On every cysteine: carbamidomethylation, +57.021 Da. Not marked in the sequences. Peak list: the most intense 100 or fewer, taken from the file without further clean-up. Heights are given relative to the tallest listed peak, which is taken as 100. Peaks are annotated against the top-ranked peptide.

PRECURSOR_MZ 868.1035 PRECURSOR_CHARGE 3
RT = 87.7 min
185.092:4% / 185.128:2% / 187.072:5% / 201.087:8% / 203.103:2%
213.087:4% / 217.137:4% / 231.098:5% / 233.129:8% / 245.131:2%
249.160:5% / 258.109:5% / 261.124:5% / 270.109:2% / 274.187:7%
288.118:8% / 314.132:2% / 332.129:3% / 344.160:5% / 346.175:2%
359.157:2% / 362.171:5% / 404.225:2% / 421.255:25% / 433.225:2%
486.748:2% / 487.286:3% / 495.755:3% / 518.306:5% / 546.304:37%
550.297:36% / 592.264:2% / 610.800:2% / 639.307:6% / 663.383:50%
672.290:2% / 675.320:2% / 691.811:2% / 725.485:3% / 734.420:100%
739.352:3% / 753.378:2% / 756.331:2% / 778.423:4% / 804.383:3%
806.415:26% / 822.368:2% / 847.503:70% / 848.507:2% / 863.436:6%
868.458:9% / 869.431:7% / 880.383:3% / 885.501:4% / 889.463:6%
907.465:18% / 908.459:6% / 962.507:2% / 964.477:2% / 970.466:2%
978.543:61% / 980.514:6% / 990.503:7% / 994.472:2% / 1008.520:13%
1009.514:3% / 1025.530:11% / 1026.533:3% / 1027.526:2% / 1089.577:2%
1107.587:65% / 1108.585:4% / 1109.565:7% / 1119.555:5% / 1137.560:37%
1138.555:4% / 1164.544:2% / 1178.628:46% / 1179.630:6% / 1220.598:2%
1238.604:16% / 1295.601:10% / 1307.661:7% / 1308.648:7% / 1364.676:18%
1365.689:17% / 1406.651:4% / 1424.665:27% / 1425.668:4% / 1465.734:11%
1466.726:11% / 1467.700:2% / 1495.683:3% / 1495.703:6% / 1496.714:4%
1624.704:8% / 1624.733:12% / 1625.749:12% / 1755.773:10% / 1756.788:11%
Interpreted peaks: 274.187: y2 +VR, 421.255: y3 +F, 550.297: y4 +E, 663.383: y5 +L, 734.420: y6 +A, 847.503: y7 +I, 978.543: y8 +M, 1107.587: y9 +E, 1178.628: y10 +A, 1307.661: y11 +E, 1364.676: y12 +G, 1465.734: y13 +T, 433.225: b3 +FRE, 546.304: b4 +L, 806.415: b6 +PY, 907.465: b7 +T, 1008.520: b8 +T, 1137.560: b9 +E, 1238.604: b10 +T, 1424.665: b12 +GE, 1495.703: b13 +A, 1624.733: b14 +E, 1755.773: b15 +M, 970.466: b17^2+ +IA, 404.225: y3-NH3, 1089.577: y9-H2O, 889.463: b7-H2O, 990.503: b8-H2O, 495.755: b8-H2O^2+, 1119.555: b9-H2O, 1220.598: b10-H2O, 610.800: b10-H2O^2+, 639.307: b11-H2O^2+, 1406.651: b12-H2O, 739.352: b13-H2O^2+, 518.306: a4, 778.423: a6, 980.514: a8, 1109.565: a9, 185.092: int(TT-H2O), 185.128: int(IA), 187.072: int(GE), 201.087: int(EA), 203.103: int(TT), 213.087: int(TE-H2O), 217.137: int(MI-CO), 231.098: int(TE), 233.129: int(PY-CO), 245.131: int(MI), 258.109: int(GEA), 261.124: int(PY), 270.109: int(ETG-H2O), 288.118: int(ETG), 332.129: int(AEM), 344.160: int(PYT-H2O), 359.157: int(TGEA), 362.171: int(PYT), 592.264: int(PYTTE), 848.507: y7 13C, 1009.514: b8 13C, 1108.585: y9 13C, 1138.555: b9 13C, 1179.630: y10 13C, 1365.689: y12 13C, 1425.668: b12 13C, 1466.726: y13 13C, 1496.714: b13 13C, 1625.749: b14 13C, 1756.788: b15 13C
Candidate: FRELPYTTETGEAEMIALEFVR, almost certain
Formula: C117H180N28O37S
Monoisotopic mass: 2601.2785 Da
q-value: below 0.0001
Neutral mass: 2601.289 Da
Residues the ladder does not order: F1-E3, P5-Y6, V21-R22

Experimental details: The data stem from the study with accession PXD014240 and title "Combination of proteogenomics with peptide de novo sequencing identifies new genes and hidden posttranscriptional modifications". Sample organism: Sordaria macrospora. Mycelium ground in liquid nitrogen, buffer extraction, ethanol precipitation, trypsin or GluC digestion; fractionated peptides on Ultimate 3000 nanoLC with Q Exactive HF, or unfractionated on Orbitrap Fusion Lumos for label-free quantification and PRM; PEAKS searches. Conditions of this sample: strain: R19027 (wild type); genotype: wild type; genome: PRJNA391581; material: mycelium; time: 7 days; medium: BMM liquid medium; method: trypsin digestion, pH 8. Proteolysis: trypsin.